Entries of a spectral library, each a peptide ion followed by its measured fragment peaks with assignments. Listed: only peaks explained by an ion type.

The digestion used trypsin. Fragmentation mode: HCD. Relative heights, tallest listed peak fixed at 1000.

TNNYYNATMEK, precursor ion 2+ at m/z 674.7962
peak 129.102 / 161 y1-H2O+
peak 130.086 / 121 y1-NH3+
peak 136.076 / 449 Y immonium
peak 147.113 / 257 y1+
peak 188.103 / 119 a2+
peak 198.087 / 110 b2-H2O+
peak 199.071 / 213 b2-NH3+
peak 216.098 / 1000 b2+
peak 229.093 / 113 internal NN
peak 233.094 / 82 internal TM
peak 250.119 / 237 internal NY-CO
peak 258.145 / 206 y2-H2O+
peak 261.090 / 68 internal ME
peak 276.156 / 214 y2+
peak 278.114 / 147 internal NY
peak 313.114 / 175 b3-NH3+
peak 330.141 / 282 b3+
peak 407.196 / 335 y3+
peak 441.177 / 89 internal NYY
peak 493.205 / 72 b4+
peak 508.244 / 415 y4+
peak 579.281 / 342 y5+
peak 693.324 / 684 y6+
peak 856.387 / 983 y7+
peak 1019.451 / 417 y8+
peak 1116.468 / 126 y9-NH3+
peak 1133.494 / 397 y9+
ID confidence: 99%

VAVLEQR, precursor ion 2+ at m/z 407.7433
peak 101.071 / 48 Q immonium
peak 102.055 / 80 E immonium
peak 112.087 / 64 R-NH3 immonium
peak 143.118 / 667 a2+
peak 158.093 / 111 y1-NH3+
peak 171.113 / 548 b2+
peak 175.119 / 365 y1+
peak 185.165 / 141 internal VL-CO
peak 213.160 / 60 internal VL
peak 270.182 / 84 b3+
peak 286.151 / 98 y2-NH3+
peak 303.178 / 425 y2+
peak 432.220 / 356 y3+
peak 545.305 / 708 y4+
peak 644.373 / 1000 y5+
peak 715.410 / 729 y6+
ID confidence: 99%

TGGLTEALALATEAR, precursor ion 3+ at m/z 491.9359
peak 102.055 / 127 E immonium
peak 131.081 / 167 a2+
peak 157.134 / 265 internal AL-CO
peak 159.077 / 189 b2+
peak 173.092 / 103 internal AT
peak 175.119 / 245 y1+
peak 185.129 / 161 internal AL
peak 216.098 / 169 b3+
peak 228.135 / 371 internal GGL
peak 231.098 / 93 internal TE
peak 246.156 / 394 y2+
peak 302.135 / 206 internal TEA
peak 375.199 / 122 y3+
peak 476.247 / 515 y4+
peak 529.272 / 294 y5-H2O+
peak 541.261 / 114 b6-H2O+
peak 547.284 / 1000 y5+
peak 612.299 / 247 b7-H2O+
peak 630.309 / 243 b7+
peak 642.357 / 169 y6-H2O+
peak 660.368 / 567 y6+
peak 713.391 / 200 y7-H2O+
peak 731.405 / 449 y7+
peak 743.392 / 93 b8+
peak 796.424 / 112 b9-H2O+
ID confidence: 99%